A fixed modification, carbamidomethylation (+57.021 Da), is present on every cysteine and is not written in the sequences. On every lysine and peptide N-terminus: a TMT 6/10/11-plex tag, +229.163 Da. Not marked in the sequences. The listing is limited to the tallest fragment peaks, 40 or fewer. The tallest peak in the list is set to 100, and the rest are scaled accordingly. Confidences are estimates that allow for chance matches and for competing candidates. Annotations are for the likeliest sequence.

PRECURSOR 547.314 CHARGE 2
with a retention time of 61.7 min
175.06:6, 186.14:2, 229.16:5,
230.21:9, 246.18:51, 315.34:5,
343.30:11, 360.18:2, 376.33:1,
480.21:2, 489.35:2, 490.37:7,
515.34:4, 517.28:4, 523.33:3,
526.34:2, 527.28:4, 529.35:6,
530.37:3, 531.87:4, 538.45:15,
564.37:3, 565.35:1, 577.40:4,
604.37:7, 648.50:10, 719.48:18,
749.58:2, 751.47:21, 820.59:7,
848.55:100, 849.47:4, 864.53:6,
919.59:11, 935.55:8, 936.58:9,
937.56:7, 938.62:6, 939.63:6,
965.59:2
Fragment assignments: 175.06 (y1 +R) | 246.18 (y2 +A) | 517.28 (y5 +AAE) | 604.37 (y6 +S) | 751.47 (y7 +F) | 343.30 (b1 +L) | 490.37 (b2 +F) | 577.40 (b3 +S) | 648.50 (b4 +A) | 719.48 (b5 +A) | 848.55 (b6 +E) | 919.59 (b7 +A) | 229.16 (y2-NH3) | 315.34 (a1) | 820.59 (a6) | 538.45 (prec-H2O++) | 849.47 (b6 isotope)
Potential peptides:
#1 LFSAAEAR: 0.99
Chemical formula: C46[13C]4H81N12[15N]O14
Theoretical neutral mass: 1092.6130 Da
Bonds covered: 7 of 7
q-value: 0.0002
From protein: Leucine-rich repeat-containing protein 42 (LRRC42, Q9Y546)
Species: Homo sapiens
Precursor neutral mass: 1092.613 Da
Stretches of unproven order: none

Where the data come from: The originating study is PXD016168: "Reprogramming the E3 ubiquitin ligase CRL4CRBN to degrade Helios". Sample origin: Homo sapiens. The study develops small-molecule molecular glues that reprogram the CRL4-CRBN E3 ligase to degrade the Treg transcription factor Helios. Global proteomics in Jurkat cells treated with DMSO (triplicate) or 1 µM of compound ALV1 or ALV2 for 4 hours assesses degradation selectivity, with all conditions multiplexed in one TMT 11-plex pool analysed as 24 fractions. The sample: run type: fraction series; strain: Jurkat; material: cells; health: T-cell acute lymphoblastic leukemia cell line; time: 4 hours; tmt channels: vehicle (DMSO) x3, ALV1 1 µM, ALV2 1 µM; fraction: 21. Cleavage enzyme: trypsin. Spectra from Orbitrap Fusion Lumos, fragmentation method CID. Expect fragment mass errors of up to 0.5 m/z.